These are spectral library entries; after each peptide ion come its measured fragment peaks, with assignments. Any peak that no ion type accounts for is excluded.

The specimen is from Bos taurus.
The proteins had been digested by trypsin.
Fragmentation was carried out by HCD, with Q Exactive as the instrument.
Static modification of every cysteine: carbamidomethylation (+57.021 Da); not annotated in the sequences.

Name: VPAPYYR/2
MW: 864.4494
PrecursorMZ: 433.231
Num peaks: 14
141.102 27 internal PA-CO
169.097 29 internal PA
169.133 11 a2
175.119 12 y1
197.128 20 b2
268.166 4 b3
299.653 38 y4++
335.172 3 y5++
383.697 24 y6++
501.245 9 y3
581.269 7 y4-NH3
598.298 100 y4
669.335 41 y5
766.387 29 y6
Confidence: 99%